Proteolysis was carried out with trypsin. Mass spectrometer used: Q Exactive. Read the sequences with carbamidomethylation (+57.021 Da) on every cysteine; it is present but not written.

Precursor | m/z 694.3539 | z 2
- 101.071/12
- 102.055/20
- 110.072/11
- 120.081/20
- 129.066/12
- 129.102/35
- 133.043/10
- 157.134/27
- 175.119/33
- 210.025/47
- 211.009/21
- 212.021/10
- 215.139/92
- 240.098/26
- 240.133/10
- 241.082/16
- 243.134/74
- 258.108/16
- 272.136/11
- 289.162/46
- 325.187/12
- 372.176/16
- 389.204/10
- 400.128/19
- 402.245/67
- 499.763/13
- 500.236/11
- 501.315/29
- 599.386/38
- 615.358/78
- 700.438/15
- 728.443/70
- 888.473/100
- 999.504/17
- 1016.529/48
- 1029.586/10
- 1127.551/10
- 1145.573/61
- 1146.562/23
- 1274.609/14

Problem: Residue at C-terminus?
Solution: Arginine, R.

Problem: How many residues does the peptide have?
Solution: 11 residues.

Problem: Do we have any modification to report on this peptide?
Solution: No.

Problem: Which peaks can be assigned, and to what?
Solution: 175.119: y1 | 289.162: y2 | 402.245: y3 | 501.315: y4 | 615.358: y5 | 728.443: y6 | 888.473: y7 | 1016.529: y8 | 1145.573: y9 | 1274.609: y10 | 243.134: b2 | 372.176: b3 | 500.236: b4 | 272.136: y2-NH3 | 999.504: y8-NH3 | 215.139: a2 | 240.098: int. EQ-H2O | 258.108: int. EQ | 101.071: Q immonium | 102.055: E immonium | 133.043: C(cam) immonium

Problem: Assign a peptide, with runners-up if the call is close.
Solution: LEEQCLNVINR (0.99)

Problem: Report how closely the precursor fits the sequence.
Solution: Computed m/z 694.3536, giving +0.5 ppm error.

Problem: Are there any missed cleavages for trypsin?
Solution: Zero.

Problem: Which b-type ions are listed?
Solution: b2, b3 and b4.

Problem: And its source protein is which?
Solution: LysM domain-containing protein (C4B63_188g53, A0A2V2UPC4, Trypanosoma cruzi), residues 332 to 342 (not unique: other genes encoding it, 2).